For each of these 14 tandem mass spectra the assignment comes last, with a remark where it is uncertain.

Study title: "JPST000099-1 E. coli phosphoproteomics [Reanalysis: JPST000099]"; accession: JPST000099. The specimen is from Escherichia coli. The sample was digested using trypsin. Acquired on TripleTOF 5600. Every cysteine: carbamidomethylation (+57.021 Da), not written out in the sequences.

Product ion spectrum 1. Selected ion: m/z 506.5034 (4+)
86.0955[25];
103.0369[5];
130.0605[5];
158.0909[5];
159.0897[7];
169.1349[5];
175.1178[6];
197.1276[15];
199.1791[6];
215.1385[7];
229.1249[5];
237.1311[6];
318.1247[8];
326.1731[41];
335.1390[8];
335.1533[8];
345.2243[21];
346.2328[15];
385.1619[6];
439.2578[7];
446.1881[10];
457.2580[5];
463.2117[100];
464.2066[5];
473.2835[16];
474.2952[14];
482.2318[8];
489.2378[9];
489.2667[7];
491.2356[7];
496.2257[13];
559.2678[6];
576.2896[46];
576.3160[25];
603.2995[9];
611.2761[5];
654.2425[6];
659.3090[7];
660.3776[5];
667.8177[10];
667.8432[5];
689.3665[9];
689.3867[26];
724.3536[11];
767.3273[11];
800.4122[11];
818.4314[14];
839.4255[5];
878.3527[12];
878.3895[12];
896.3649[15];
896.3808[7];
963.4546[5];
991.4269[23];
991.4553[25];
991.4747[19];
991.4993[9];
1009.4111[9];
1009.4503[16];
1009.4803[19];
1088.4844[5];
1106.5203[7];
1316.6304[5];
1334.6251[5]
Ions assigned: y3 = 463.2117, y4 = 576.2896, int. PVE = 326.1731, b8-H2O = 991.4553, immonium L/I = 86.0955, b8 = 1009.4503, b7 = 896.3649, y6 = 818.4314, b8-H2O++ = 496.2257, b7-H2O = 878.3527, y6-H2O = 800.4122, b12++ = 724.3536, b11++ = 667.8177, y3-NH3 = 446.1881, b10++ = 603.2995, y5 = 689.3665, y2-NH3 = 318.1247, y2 = 335.1533, b9 = 1106.5203, int. IPVE = 439.2578, a2 = 215.1385, b11-NH3++ = 659.3090, y1 = 175.1178, y4-NH3 = 559.2678, b3-H2O = 385.1619, b9-H2O = 1088.4844, y1-NH3 = 158.0909, b11 = 1334.6251, b11-H2O = 1316.6304
Best candidate: ELCQNHNIPVELIQCR
Reliability: confident

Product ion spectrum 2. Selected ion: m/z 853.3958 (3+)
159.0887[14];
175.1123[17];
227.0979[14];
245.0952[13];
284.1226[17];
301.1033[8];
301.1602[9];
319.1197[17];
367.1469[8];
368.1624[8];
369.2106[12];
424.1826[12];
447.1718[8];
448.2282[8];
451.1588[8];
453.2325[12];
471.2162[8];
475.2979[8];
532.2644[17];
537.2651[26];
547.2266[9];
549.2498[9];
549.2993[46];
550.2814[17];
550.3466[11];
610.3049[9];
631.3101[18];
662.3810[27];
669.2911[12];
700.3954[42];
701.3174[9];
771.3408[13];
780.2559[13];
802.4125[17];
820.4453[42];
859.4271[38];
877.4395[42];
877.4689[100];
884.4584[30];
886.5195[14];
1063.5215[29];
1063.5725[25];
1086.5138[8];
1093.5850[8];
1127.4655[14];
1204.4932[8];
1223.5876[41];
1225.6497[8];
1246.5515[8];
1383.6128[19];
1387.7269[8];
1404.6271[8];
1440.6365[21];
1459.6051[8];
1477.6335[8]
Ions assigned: y8 = 877.4689, y7 = 820.4453, y10 = 1223.5876, b9-H2O = 884.4584, y9 = 1063.5215, y5 = 662.3810, b6-H2O = 537.2651, y12 = 1440.6365, y11 = 1383.6128, y7-H2O = 802.4125, y9++ = 532.2644, y13++ = 771.3408, b5-H2O = 424.1826, y3 = 448.2282, b14-H2O = 1477.6335
Best candidate: GTPEGIYALDTGCCWGGTLTCLR
Reliability: probable

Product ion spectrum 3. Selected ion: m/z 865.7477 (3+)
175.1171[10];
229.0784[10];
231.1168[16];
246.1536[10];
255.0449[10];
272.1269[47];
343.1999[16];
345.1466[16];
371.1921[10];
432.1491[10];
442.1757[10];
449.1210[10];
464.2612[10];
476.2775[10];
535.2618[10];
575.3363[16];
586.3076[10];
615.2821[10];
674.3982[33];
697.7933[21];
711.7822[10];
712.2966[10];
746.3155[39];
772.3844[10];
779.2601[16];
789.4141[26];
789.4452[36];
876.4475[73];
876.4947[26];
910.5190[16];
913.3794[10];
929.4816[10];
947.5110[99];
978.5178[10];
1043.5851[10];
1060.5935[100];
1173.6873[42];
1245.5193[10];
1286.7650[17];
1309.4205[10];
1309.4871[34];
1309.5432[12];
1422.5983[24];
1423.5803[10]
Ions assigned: y10 = 1060.5935, y9 = 947.5110, y8 = 876.4475, b3 = 272.1269, y11 = 1173.6873, b7 = 746.3155, b12 = 1309.4871, y6 = 674.3982, y7 = 789.4141, y12 = 1286.7650, int. VM = 231.1168, a4 = 343.1999, y5 = 575.3363, y2 = 246.1536, y1 = 175.1171, b4 = 371.1921, y9-H2O = 929.4816
Best candidate: AEAVCSQDAM[+15.9949]DDIILASDVVMVAR
Reliability: confident

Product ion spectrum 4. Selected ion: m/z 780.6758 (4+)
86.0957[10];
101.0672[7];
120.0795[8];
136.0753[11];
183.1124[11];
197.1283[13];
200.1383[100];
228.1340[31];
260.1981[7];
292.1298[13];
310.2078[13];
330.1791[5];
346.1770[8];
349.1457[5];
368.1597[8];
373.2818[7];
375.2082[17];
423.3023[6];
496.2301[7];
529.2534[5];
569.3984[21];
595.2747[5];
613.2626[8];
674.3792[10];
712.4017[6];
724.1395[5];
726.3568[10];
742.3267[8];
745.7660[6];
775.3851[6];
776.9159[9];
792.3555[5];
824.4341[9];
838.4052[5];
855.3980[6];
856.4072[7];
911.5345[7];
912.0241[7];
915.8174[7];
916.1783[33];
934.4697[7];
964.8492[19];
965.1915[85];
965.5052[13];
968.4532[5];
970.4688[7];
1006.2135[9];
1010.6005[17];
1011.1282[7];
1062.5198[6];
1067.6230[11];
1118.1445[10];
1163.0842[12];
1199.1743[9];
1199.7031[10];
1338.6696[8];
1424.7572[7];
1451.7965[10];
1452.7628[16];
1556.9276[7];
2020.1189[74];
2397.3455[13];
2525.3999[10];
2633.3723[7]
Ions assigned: a2 = 200.1383, y18 = 2020.1189, b2 = 228.1340, y5 = 569.3984, y25+++ = 964.8492, b3 = 375.2082, int. PV = 197.1283, int. YQ = 292.1298, y21 = 2397.3455, immonium Y = 136.0753, y22 = 2525.3999, immonium L/I = 86.0957, y21++ = 1199.1743, immonium F = 120.0795, int. FGY = 368.1597, y14 = 1556.9276, y2 = 260.1981, y16++ = 911.5345, y3 = 373.2818, y24+++ = 915.8174
Best candidate: NIFGYQYTIPTHQGRGAEQIYIPVLIK
Reliability: probable

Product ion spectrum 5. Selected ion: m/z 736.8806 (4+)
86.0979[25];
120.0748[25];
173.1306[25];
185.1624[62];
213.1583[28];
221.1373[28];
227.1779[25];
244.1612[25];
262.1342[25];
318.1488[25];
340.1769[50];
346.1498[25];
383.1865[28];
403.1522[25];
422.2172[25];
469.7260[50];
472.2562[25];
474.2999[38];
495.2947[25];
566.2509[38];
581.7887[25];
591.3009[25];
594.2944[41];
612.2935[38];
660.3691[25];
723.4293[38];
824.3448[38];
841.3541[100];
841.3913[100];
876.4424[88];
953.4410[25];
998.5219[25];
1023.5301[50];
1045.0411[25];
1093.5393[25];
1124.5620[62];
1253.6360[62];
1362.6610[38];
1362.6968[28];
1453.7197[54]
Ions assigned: y7 = 876.4424, a2 = 185.1624, y9 = 1124.5620, y12 = 1453.7197, y8 = 1023.5301, y4 = 474.2999, b2 = 213.1583, immonium L/I = 86.0979, y5 = 660.3691
Best candidate: IVPPSASATNDPLEVTVETFSEWIVDK
Reliability: probable

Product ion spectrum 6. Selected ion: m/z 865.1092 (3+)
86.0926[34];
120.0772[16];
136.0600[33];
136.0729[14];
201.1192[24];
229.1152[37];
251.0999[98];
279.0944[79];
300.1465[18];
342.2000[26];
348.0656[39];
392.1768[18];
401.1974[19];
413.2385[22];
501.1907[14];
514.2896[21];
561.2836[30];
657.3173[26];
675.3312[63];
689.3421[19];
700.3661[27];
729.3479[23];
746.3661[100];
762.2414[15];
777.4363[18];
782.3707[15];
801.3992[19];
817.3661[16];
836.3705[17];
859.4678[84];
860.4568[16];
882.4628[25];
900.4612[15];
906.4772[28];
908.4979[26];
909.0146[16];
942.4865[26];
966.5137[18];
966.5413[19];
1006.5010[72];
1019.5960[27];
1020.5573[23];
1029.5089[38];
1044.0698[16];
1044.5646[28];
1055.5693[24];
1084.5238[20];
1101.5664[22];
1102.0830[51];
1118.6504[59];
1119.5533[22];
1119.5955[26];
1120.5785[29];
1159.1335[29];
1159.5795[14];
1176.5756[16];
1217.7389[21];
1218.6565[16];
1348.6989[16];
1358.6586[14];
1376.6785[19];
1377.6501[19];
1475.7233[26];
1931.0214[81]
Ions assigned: a2 = 251.0999, y17 = 1931.0214, b2 = 279.0944, y9 = 1118.6504, y7 = 906.4772, y19++ isotope = 1044.5646, y16++ = 908.4979, int. ELV = 342.2000, y20++ = 1101.5664, y6 = 777.4363, b3 = 392.1768, y19++ = 1044.0698, immonium Y = 136.0729
Best candidate: DYLDGVDVAEGELVVLENVRFNK
Reliability: probable

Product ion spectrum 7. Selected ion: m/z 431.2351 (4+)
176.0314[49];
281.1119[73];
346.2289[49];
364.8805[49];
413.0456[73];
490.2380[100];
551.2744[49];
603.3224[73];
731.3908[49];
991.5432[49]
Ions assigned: y4 = 490.2380, y5 = 603.3224, y6 = 731.3908, b8 = 991.5432
Best candidate: IRRDELHAQLSNNR
Reliability: possible

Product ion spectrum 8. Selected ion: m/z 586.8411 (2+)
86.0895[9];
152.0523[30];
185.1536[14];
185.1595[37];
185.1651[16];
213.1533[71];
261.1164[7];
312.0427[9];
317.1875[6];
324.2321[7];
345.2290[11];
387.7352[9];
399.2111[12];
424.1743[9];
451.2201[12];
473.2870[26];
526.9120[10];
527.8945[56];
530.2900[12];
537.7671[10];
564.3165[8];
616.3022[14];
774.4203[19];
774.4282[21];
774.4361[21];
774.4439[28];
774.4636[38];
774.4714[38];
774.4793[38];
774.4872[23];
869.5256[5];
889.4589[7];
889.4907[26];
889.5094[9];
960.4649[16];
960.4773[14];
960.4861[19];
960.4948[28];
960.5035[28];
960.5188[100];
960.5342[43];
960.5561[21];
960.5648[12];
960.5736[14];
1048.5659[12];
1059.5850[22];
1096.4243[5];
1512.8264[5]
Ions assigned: y8 = 960.5188, y6 = 774.4439, y7 = 889.4907, y9 = 1059.5850, a2 = 185.1651, y9++ = 530.2900, y6++ = 387.7352, y4 = 564.3165, int. PLL = 324.2321, b8 = 869.5256
Best candidate: LVADPLLFER
Reliability: confident

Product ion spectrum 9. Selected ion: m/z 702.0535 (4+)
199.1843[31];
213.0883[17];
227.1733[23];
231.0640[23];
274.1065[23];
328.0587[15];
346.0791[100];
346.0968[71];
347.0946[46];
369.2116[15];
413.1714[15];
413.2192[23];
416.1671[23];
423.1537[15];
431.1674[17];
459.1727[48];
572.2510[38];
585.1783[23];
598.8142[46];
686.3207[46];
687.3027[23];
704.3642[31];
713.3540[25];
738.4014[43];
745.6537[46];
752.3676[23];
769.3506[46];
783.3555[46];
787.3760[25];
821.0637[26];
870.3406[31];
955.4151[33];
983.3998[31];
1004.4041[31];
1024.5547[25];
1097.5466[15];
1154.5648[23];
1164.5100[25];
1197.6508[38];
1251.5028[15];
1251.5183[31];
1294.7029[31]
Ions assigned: b4 = 459.1727, y6 = 686.3207, y7-H2O = 769.3506, b5 = 572.2510, y17-H3PO4++ = 955.4151, y17++ = 1004.4041, y10 = 1251.5183, y7 = 787.3760, y3 = 413.2192, b2 = 231.0640
Best candidate: DDDILILTADHGCDPT[+79.9663]WTGTDHTR
Reliability: possible
Runners-up: DDDILILTADHGCDPTWT[+79.9663]GTDHTR, unlikely; DDDILILT[+79.9663]ADHGCDPTWTGTDHTR, unlikely

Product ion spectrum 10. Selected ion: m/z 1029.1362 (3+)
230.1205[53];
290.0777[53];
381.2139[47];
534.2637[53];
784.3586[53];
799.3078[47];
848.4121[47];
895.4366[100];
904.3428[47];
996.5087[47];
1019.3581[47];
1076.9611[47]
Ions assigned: y8 = 895.4366, b9 = 1019.3581, b8 = 904.3428, y9 = 996.5087
Best candidate: LDDWDGDSDIDCEINGGVLTITFENGSK
Reliability: possible

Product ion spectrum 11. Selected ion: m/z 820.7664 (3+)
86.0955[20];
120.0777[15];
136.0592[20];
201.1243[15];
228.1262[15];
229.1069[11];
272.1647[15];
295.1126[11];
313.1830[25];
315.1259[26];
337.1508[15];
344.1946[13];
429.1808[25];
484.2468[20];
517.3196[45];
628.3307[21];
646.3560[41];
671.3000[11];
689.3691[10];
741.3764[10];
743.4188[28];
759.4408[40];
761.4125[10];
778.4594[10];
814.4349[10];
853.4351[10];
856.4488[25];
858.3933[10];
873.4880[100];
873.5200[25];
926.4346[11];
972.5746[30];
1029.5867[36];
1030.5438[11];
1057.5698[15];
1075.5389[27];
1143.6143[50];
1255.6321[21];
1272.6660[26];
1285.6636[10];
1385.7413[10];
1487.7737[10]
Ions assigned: y7 = 873.4880, y10 = 1143.6143, y4 = 517.3196, y5 = 646.3560, y6 = 759.4408, y9 = 1029.5867, b7-H2O = 743.4188, b10 = 1075.5389, y11 = 1272.6660, b3 = 313.1830, y7-NH3 = 856.4488, y5-H2O = 628.3307, y11-NH3 = 1255.6321, immonium L/I = 86.0955, int. SL = 201.1243, b7 = 761.4125, y12 = 1385.7413
Best candidate: LAQFTSLQADLENGVNLEQTIR
Reliability: probable

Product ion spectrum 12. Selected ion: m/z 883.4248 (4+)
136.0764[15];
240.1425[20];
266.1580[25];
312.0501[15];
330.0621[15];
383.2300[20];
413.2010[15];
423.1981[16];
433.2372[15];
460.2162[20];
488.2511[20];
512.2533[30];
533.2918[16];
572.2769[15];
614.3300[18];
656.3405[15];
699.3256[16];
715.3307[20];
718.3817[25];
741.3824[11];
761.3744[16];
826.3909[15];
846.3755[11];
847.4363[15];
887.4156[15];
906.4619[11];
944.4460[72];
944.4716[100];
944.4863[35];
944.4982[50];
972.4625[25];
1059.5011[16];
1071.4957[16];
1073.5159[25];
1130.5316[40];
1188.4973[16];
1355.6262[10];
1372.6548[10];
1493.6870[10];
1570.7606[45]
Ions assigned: y8 = 944.4716, b18-H2O = 1570.7606, y10 = 1130.5316, int. PAASNA = 512.2533, y6 = 718.3817, y9 = 1073.5159, int. PVSV = 383.2300, b5 = 488.2511, b12-H2O = 1059.5011, y4 = 533.2918, b8 = 761.3744, immonium Y = 136.0764, b7-H2O = 656.3405, b10-H2O = 887.4156, y12-NH3 = 1355.6262, y12 = 1372.6548
Best candidate: AGYPVSVSSGATPAASNAPSVESAQNGEPEQGNMLR
Reliability: possible

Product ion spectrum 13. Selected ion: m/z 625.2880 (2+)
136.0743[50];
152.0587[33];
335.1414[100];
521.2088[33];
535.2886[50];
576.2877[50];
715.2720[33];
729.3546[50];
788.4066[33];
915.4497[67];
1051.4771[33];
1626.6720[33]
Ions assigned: b3 = 335.1414, y7 = 915.4497, y4 = 535.2886, y6 = 729.3546, immonium Y = 136.0743, b4 = 521.2088
Best candidate: NGYWGHPQYK
Reliability: probable

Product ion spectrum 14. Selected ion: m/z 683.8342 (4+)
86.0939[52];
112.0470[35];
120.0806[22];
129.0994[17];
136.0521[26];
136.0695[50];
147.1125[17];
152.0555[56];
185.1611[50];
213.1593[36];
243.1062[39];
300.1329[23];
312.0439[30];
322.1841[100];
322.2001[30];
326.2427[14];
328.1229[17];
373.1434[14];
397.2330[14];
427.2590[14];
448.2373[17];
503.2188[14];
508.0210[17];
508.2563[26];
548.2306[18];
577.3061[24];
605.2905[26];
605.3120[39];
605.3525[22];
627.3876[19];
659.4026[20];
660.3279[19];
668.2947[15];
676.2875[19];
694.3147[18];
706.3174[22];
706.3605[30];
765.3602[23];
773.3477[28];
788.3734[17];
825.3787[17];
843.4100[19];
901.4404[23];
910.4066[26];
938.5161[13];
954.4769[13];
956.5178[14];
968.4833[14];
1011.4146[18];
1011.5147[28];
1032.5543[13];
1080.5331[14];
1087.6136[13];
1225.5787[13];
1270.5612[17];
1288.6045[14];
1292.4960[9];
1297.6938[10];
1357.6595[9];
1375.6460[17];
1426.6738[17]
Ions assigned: y2 = 322.1841, immonium L/I = 86.0939, y5 = 605.3120, b2 = 213.1593, y6 = 706.3605, y14-H2O++ = 773.3477, y4 = 508.2563, y8 = 910.4066, immonium F = 120.0806, b6 = 627.3876, y12-H2O = 1270.5612, b3 = 326.2427, int. LIEA = 427.2590, b9 = 956.5178, b9-H2O = 938.5161, b12 = 1297.6938
Best candidate: VLIEATSNQVNQFGGYTGM[+15.9949]TPADFR
Reliability: probable